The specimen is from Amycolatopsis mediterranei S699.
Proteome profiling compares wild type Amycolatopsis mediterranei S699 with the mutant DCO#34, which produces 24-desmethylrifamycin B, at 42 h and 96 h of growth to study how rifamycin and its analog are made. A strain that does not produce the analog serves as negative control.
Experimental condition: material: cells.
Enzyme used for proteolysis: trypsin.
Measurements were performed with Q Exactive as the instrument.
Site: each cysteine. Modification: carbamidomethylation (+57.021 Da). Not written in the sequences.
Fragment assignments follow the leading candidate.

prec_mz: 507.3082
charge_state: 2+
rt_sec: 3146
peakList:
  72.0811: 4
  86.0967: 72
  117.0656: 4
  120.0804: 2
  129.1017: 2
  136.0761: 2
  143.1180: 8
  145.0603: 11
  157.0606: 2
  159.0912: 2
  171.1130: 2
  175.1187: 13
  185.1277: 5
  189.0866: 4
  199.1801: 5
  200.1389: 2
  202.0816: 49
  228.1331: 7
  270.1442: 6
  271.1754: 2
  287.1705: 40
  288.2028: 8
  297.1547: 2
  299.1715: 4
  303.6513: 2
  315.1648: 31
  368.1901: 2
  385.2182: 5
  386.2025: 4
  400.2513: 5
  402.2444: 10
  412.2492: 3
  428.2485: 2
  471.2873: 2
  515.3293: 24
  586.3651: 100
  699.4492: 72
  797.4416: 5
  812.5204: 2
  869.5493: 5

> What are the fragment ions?
y1 = 175.12; y2 = 288.20; y3 = 402.24; y4 = 515.33; y5 = 586.37; y6 = 699.45; y8 = 869.55; b2 = 145.06; b3 = 202.08; b4 = 315.16; b5 = 428.25; y2-NH3 = 271.18; y3-NH3 = 385.22; b4-H2O = 297.15; a2 = 117.07; a4 = 287.17; a5 = 400.25; int. GL-CO = 143.12; int. GL = 171.11; int. IA = 185.13; int. IN-CO = 200.14; int. IN = 228.13; int. AIN = 299.17; imm L/I = 86.10

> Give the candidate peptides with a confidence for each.
SGGLIAINLR 0.99